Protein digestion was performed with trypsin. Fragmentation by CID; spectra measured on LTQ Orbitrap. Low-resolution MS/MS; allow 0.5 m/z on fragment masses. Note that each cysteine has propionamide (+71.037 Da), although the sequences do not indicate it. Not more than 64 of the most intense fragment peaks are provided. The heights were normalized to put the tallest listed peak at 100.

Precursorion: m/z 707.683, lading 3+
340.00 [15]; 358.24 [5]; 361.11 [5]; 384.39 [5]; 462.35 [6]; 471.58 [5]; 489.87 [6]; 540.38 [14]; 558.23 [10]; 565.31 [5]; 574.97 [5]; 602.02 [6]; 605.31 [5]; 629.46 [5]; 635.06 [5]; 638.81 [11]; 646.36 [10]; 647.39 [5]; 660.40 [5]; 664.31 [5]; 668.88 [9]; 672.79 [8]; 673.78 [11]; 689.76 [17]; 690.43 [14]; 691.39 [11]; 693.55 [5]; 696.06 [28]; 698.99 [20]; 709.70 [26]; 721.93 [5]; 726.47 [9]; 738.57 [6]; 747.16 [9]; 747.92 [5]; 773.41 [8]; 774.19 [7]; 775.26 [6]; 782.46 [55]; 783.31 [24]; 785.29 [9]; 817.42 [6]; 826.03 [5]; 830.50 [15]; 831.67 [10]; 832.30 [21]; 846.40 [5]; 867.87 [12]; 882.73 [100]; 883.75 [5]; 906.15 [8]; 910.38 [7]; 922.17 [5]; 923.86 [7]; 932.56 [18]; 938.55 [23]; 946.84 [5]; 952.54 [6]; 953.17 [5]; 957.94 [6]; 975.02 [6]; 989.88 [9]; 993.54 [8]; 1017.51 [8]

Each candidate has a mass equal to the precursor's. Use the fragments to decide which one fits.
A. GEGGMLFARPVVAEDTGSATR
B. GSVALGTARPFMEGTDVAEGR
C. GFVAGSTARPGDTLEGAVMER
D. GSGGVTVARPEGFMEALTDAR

Best fit: D

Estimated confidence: 0.99
Matched peaks: b5 = 358.24, y3 = 361.11, y4 = 462.35, b7-18 = 540.38, b7 = 558.23, y6 = 646.36, y6 M+1 = 647.39, y12^2 = 668.88, b14^2 = 673.78, y13^2 = 747.16, y14^2 = 782.46, b9 = 785.29, b17^2 = 830.50, y15^2 = 832.30, y16^2 = 882.73, b19^2 = 938.55